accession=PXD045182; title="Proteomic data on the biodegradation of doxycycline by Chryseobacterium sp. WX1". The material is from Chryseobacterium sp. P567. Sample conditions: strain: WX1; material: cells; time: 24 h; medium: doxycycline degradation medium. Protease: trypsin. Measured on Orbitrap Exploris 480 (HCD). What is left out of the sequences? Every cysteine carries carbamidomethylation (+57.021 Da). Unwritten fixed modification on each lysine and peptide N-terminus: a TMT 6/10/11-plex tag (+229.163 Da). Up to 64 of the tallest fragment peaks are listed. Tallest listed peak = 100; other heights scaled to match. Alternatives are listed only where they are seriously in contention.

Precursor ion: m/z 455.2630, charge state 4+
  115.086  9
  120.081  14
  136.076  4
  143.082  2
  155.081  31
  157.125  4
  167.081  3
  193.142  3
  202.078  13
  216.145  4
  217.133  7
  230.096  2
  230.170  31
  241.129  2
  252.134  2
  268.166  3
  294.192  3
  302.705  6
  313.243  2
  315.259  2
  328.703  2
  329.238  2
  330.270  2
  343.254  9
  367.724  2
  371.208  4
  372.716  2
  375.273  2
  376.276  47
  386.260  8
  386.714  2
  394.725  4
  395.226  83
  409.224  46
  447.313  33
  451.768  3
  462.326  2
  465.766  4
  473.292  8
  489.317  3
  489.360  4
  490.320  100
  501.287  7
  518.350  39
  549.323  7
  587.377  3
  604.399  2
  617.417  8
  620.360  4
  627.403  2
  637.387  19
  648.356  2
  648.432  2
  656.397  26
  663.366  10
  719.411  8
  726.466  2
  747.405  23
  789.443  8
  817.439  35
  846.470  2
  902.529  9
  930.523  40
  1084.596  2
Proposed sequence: VGYNT[-18.0106]AIPGPFNK (confidence 85%)
Mods: dehydration on T5; Intensity explained: 46%; Cleavages seen: 10 of 12; Source protein: DUF1573 domain-containing protein (EU348_05225, A0A411DJT0); Protein positions: 85-97
Peaks accounted for:
| m/z | ion |
|---|---|
| 120.081 | imm. F |
| 136.076 | imm. Y |
| 230.170 | whole tag |
| 252.134 | PGP internal |
| 268.166 | T[-18.0106]AI internal |
| 329.238 | b1 |
| 367.724 | y4++ |
| 376.276 | y1 |
| 386.260 | b2 |
| 473.292 | y2-NH3 |
| 490.320 | y2 |
| 549.323 | b3 |
| 620.360 | y3-NH3 |
| 637.387 | y3 |
| 663.366 | b4 |
| 789.443 | a6 |
| 817.439 | b6 |
| 902.529 | a7 |
| 930.523 | b7 |
| 1084.596 | b9 |